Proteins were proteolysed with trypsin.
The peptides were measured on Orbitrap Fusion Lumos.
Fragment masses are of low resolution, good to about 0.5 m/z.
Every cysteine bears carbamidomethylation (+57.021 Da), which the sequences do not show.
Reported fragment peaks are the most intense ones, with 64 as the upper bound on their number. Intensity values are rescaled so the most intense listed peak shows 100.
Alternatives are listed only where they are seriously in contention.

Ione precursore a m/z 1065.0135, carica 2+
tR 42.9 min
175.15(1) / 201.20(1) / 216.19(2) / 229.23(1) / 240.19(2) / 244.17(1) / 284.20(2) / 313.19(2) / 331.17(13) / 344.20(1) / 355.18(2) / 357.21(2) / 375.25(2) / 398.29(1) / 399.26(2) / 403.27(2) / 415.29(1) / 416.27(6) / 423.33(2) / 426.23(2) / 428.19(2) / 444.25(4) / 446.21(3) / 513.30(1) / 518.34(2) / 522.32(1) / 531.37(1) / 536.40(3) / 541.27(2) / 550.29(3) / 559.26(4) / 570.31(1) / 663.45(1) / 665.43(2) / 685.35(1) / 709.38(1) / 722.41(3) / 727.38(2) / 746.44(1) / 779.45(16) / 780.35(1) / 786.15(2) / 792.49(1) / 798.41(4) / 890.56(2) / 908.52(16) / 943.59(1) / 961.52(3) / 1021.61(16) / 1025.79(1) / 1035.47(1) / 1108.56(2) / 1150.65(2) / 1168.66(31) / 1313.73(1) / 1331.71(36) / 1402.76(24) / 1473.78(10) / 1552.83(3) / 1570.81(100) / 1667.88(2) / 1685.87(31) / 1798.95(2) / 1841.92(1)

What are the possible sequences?
SGADIDPAAYFIEGGELFTR
Chance of being right: 0.99

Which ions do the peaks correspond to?
175.15 (y1); 423.33 (y3); 536.40 (y4); 665.43 (y5); 722.41 (y6); 779.45 (y7); 908.52 (y8); 1021.61 (y9); 1168.66 (y10); 1331.71 (y11); 1402.76 (y12); 1473.78 (y13); 1570.81 (y14); 786.15 (y14++); 1685.87 (y15); 1798.95 (y16); 216.19 (b3); 331.17 (b4); 444.25 (b5); 559.26 (b6); 727.38 (b8); 798.41 (b9); 961.52 (b10); 1108.56 (b11); 1150.65 (y10-H2O); 1313.73 (y11-H2O); 1552.83 (y14-H2O); 1667.88 (y15-H2O); 313.19 (b4-H2O); 426.23 (b5-H2O); 541.27 (b6-H2O); 709.38 (b8-H2O); 416.27 (a5)

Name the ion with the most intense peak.
Ion y14 is the peak at m/z 1570.81: the last 14 residues (PAAYFIEGGELFTR), charge 1+.

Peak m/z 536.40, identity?
That peak, m/z 536.40, is y4: the last 4 residues (LFTR), charge 1+.

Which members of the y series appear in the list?
y1, y3, y4, y5, y6, y7, y8, y9, y10, y11, y12, y13, y14, y15 and y16.

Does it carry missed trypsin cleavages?
Count: 0.